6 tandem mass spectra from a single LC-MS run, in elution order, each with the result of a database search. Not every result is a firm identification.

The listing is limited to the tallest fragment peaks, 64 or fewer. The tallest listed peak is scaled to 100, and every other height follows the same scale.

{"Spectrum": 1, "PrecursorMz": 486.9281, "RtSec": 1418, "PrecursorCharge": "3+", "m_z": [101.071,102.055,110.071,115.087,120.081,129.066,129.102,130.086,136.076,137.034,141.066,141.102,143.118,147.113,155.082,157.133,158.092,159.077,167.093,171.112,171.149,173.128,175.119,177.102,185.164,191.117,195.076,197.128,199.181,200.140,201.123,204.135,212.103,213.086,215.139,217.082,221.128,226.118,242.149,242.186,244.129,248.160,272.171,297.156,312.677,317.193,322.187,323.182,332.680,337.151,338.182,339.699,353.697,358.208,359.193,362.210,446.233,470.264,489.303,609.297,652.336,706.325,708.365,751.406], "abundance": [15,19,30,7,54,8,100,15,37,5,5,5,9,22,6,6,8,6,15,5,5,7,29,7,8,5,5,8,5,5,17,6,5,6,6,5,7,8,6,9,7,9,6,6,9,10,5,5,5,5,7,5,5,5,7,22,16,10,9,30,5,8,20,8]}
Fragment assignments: {"imm(Y)": 136.076, "y5": 609.297, "imm(H)": 110.071, "y1": 175.119, "y6": 708.365, "imm(E)": 102.055, "y4": 446.233, "a1": 167.093, "y3": 317.193, "b6": 751.406, "y1-NH3": 158.092, "b5": 652.336, "b2": 323.182}
Shortlist: {"H[+57.0215]KSELVVYEAAR": "45%", "[+57.0215]-HKSELVVYEAAR": "20%", "HK[+57.0215]SELVVYEAAR": "5%"}

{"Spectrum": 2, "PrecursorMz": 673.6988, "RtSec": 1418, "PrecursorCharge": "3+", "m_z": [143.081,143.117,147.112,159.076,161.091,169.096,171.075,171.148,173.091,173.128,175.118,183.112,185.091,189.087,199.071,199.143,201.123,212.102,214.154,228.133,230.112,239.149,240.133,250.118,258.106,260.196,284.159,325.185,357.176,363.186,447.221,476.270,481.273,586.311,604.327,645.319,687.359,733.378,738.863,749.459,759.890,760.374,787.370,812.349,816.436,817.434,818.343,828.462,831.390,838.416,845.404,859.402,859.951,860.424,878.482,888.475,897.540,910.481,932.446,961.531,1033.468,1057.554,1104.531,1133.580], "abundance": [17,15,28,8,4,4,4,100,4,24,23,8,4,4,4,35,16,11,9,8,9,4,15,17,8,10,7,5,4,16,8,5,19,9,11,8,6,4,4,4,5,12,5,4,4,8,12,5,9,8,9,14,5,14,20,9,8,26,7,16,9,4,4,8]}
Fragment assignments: {"a2": 171.148, "b2": 199.143, "y1": 147.112, "y16 2+": 910.481, "y8 2+": 481.273, "y8": 961.531, "y5-NH3": 604.327, "y2": 260.196, "y10": 1133.580, "y8-CH4SO": 897.540, "y13 2+": 759.890, "y15 2+": 859.951, "b10": 1057.554, "y6": 749.459, "y14 2+": 816.436}
Shortlist: {"VVTSIEQKGDPDKM[+15.9949]TIIK picked at isotope +1": "99%"}
Taxon: Phaeodactylum tricornutum
Stretches of unproven order: E6-K8, G9-D10, P11-D12, K13-I16

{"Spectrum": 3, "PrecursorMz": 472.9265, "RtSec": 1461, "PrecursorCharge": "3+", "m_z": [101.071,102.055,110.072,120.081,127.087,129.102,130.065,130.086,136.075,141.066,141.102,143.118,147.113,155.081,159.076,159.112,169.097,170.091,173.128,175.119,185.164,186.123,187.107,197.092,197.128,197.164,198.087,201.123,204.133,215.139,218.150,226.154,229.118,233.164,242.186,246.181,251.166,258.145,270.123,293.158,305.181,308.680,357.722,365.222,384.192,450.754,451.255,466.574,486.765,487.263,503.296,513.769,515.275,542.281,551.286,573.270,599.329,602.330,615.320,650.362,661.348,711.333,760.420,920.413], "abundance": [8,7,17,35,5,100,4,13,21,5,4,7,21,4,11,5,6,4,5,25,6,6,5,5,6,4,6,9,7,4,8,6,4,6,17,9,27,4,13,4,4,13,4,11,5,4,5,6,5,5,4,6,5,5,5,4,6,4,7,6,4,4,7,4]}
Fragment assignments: {"y1-H2O": 129.102, "y1": 147.113, "y1-NH3": 130.086, "y7": 760.420, "y2": 204.133, "a2": 186.123, "y2-NH3": 187.107, "b2-NH3": 197.092, "y3": 305.181, "y11 2+": 602.330, "y6": 661.348}
Shortlist: {"VNDTVKVD[+57.0215]LATGK": "40%"}

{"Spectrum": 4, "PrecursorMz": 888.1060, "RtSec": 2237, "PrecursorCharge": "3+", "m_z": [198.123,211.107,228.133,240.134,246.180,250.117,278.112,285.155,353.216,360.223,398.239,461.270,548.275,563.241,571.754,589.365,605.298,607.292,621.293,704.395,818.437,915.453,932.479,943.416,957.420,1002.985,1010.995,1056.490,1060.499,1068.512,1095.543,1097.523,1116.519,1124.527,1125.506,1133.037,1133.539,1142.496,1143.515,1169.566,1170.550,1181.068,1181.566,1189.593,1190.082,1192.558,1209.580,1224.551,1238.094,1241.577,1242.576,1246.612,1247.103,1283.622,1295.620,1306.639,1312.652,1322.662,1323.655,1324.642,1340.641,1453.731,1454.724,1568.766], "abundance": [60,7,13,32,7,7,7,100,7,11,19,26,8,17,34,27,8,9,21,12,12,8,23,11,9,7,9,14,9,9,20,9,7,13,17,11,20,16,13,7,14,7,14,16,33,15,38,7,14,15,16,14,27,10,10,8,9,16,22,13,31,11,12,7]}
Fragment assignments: {"b2": 285.155, "y10": 1209.580, "b9 2+": 571.754, "b11": 1340.641, "y5": 589.365, "y21 2+ 13C": 1247.103, "y4": 461.270, "y8": 932.479, "y11 13C": 1323.655, "b10 2+": 621.293, "y19 2+ 13C": 1133.539, "y9": 1095.543, "b3": 398.239, "b9-NH3 2+": 563.241, "b9": 1142.496, "y20 2+": 1189.593, "b10 13C": 1242.576, "y11": 1322.662, "b10": 1241.577, "y10-NH3": 1192.558, "y21 2+": 1246.612, "y21-NH3 2+": 1238.094, "y20-NH3 2+ 13C": 1181.566, "b19-NH3 2+": 1143.515, "y19-NH3 2+": 1124.527, "internal NL": 228.133, "y7": 818.437, "y6": 704.395, "b12 13C": 1454.724, "y3": 360.223, "y19 2+": 1133.037, "b12": 1453.731, "y17 2+": 1010.995, "a11": 1312.652, "y18 2+": 1068.512, "y8-NH3": 915.453, "y9 2+": 548.275, "y10 2+": 605.298, "internal NY-CO": 250.117, "b10-NH3": 1224.551, "y2": 246.180, "internal NY": 278.112, "y20-NH3 2+": 1181.068}
Shortlist: {"[+57.0215]-LNLEDNDRDVVINYNNDKTNVK": "85%"}
Taxon: Phaeodactylum tricornutum
Stretches of unproven order: N6-D9, V21-K22

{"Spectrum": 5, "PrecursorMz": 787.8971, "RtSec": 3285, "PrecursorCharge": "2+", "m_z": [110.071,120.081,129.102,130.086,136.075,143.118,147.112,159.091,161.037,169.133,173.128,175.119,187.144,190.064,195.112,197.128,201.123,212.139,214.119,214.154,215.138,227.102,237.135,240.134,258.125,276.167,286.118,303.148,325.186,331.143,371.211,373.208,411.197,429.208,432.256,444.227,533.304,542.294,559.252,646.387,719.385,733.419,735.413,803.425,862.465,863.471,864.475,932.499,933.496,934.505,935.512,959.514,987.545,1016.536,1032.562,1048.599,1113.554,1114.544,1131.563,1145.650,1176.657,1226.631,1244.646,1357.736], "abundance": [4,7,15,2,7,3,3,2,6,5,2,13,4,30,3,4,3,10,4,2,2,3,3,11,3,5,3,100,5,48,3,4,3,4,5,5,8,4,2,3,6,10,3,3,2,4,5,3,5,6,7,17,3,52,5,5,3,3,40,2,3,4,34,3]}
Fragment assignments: {"a2": 303.148, "y10": 1016.536, "b2": 331.143, "y11": 1131.563, "y12": 1244.646, "a1": 190.064, "y9": 959.514, "y1": 175.119, "y7": 733.419, "y5": 533.304, "b3": 444.227, "y2": 276.167, "y4": 432.256, "internal IT-CO": 187.144, "y12-H2O": 1226.631, "internal IT-H2O": 197.128, "y11-NH3": 1114.544, "y6": 646.387, "internal SI": 201.123, "internal PE": 227.102, "y13": 1357.736, "y11-H2O": 1113.554, "b4": 559.252, "internal IT": 215.138, "internal SI-CO": 173.128, "y8": 862.465}
Shortlist: {"[+57.0215]-C[+57.0215]LIDGPESITGVTR": "65%"}

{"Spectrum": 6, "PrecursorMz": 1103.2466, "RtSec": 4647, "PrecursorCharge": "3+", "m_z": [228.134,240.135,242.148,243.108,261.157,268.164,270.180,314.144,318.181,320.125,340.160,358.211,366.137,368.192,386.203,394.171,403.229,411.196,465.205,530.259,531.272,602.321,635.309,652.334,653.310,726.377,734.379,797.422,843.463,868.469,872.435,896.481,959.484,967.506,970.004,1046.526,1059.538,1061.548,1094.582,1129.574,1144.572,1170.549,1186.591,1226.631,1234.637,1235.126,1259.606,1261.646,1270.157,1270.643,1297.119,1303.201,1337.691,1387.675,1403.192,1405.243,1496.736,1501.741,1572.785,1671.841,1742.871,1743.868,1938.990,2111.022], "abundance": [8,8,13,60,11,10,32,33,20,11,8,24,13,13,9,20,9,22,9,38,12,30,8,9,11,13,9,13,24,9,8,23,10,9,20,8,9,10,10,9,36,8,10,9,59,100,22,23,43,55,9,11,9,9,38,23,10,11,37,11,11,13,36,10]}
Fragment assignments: {"b3": 243.108, "y22 2+": 1234.637, "y23 2+": 1270.157, "internal PLFD[+57.0215]": 530.259, "y14": 1572.785, "y10": 1144.572, "y18": 1938.990, "b4": 314.144, "internal VGL": 270.180, "y6": 602.321, "y8": 843.463, "y7 2+": 358.211, "y23-NH3 2+": 1261.646, "y11": 1259.606, "y18 2+": 970.004, "internal QI": 242.148, "y16 13C": 1743.868, "internal PLFD[+57.0215]PV": 726.377, "internal LF": 261.157, "y13": 1501.741, "internal FD[+57.0215]": 320.125, "y16": 1742.871, "y15": 1671.841, "y19": 2111.022, "internal VAP": 268.164, "y4-NH3": 386.203, "y12": 1387.675, "y20 2+": 1129.574, "y4": 403.229, "b8-H2O": 652.334}
Shortlist: {"NGAASVGLVAPLFD[+57.0215]PVAVANKDWDQIAQNAAK": "85%"}
Taxon: Phaeodactylum tricornutum
Stretches of unproven order: N1-A3, S5-V9, P11-L12, P15-V16, W23-D24, A27-Q28, N29-K32

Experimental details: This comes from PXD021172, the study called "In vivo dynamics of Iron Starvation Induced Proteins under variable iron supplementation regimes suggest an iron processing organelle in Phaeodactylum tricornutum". This sample is of Phaeodactylum tricornutum origin. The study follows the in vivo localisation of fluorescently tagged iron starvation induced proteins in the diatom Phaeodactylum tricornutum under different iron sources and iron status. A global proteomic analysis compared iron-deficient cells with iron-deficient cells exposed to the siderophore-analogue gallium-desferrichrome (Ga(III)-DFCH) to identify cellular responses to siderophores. Sample details: material: cells. The proteins were cleaved with trypsin. Data acquired on Q Exactive Plus.